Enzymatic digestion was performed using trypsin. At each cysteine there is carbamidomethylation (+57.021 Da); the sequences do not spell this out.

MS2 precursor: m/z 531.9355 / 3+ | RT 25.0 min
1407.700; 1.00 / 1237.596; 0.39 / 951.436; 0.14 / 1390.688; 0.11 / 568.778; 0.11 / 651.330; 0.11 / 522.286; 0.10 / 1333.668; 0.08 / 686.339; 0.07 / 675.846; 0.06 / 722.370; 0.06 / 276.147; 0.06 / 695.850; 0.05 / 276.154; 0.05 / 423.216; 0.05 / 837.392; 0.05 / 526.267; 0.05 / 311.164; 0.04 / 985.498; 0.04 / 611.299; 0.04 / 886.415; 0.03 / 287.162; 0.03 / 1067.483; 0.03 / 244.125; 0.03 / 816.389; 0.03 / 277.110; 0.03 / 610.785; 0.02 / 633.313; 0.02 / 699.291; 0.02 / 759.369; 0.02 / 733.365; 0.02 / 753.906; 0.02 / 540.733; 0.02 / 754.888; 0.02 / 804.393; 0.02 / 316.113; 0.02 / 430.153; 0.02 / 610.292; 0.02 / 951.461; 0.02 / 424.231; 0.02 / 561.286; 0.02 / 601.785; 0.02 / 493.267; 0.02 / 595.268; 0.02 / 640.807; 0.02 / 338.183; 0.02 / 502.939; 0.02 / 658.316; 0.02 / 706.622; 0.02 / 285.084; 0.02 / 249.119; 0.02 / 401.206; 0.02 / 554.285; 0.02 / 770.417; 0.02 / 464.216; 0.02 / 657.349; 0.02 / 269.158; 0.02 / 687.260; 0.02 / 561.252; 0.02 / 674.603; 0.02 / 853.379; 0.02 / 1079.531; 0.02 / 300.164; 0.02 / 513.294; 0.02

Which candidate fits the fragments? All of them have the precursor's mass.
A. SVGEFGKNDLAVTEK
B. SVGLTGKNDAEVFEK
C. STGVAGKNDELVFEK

B, sequence SVGLTGKNDAEVFEK. Per candidate, the matched b and y ions number 5 for A, 13 for B and 5 for C.

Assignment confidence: confident, 99%
Peaks accounted for: {"244.125": "b(3)", "276.154": "y(2)", "300.164": "GKN internal", "316.113": "DAE internal", "423.216": "y(3)", "430.153": "NDAE internal", "522.286": "y(4)", "526.267": "precursor-17^3", "568.778": "y(10)^2", "610.292": "y(11)-18^2", "610.785": "y(11)-17^2", "633.313": "y(5)-18", "651.330": "y(5)", "675.846": "y(12)^2", "695.850": "y(13)-17^2", "722.370": "y(6)", "837.392": "y(7)", "951.436": "y(8)", "1079.531": "y(9)", "1237.596": "y(11)", "1333.668": "y(12)-17", "1390.688": "y(13)-17", "1407.700": "y(13)"}